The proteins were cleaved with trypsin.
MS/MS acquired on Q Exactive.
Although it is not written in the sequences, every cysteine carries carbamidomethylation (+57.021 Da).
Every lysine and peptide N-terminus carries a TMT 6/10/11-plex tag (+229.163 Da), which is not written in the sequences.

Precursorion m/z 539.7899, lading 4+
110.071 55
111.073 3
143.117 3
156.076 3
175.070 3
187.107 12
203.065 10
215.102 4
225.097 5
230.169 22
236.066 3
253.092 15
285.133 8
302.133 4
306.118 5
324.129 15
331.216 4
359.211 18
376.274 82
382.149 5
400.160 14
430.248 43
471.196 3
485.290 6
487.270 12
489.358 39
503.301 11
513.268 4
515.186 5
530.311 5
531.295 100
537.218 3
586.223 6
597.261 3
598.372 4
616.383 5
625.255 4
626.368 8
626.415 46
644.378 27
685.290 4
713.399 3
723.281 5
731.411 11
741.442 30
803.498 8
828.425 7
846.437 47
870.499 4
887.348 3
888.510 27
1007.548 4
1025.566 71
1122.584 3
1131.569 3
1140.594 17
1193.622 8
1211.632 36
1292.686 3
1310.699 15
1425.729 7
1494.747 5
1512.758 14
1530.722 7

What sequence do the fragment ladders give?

Taking the precursor at m/z 539.7899 with its charge of 4+, we get a neutral mass of 2155.130 Da.

With water plus a proton (19.018) as the starting point, the y ladder from the C-terminus reads:
y1 376.274: +357.256 = K(+229.16)
y2 489.358: +113.084 = L/I
y3 626.415: +137.057 = H
y4 741.442: +115.027 = D
y5 888.510: +147.068 = F
y6 1025.566: +137.056 = H
y7 1140.594: +115.028 = D
y8 1211.632: +71.038 = A
y9 1310.699: +99.067 = V
y10 1425.729: +115.030 = D
y11 1512.758: +87.029 = S
Between the last y ion and the whole peptide (MH+): 643.38 = a gap, left open

For the b series, read from the N-terminus and start from a proton (1.007):
b1 359.211: +358.204 = E with the terminal +229.16
b2 430.248: +71.037 = A
b3 531.295: +101.047 = T
b4 644.378: +113.083 = L/I
b5 731.411: +87.033 = S
b6 846.437: +115.026 = D
b(n) 1131.569: +285.132 = possibly E + R, or V + W (order not shown)
b(n) 1530.722: +399.153 = a gap, left open
Delta (MH+ - H2O - last b): 607.41 = a gap, left open

The sequence assigned to this spectrum is EATLSDVADHFDHIK, and its computed mass is 2155.132 Da. Note that the steps do not separate L from I.

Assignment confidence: 99%
Ions assigned:
110.071: Imm-H
111.073: Imm-H iso1
175.070: int. SD-CO
187.107: int. DV-CO
203.065: int. SD
215.102: int. DV
225.097: int. DH-CO
230.169: whole tag
253.092: int. DH
285.133: int. HF
302.133: int. SDV
324.129: int. ADH
331.216: a1
359.211: b1
376.274: y1
400.160: int. DHF
430.248: b2
471.196: int. ADHF
489.358: y2
503.301: a3
515.186: int. DHFD
531.295: b3
537.218: int. HFDH
616.383: a4
626.368: b4-H2O
626.415: y3
644.378: b4
713.399: b5-H2O
731.411: b5
741.442: y4
828.425: b6-H2O
846.437: b6
870.499: y5-H2O
888.510: y5
1025.566: y6
1122.584: y7-H2O
1131.569: b9
1140.594: y7
1193.622: y8-H2O
1211.632: y8
1292.686: y9-H2O
1310.699: y9
1425.729: y10
1494.747: y11-H2O
1512.758: y11
1530.722: b12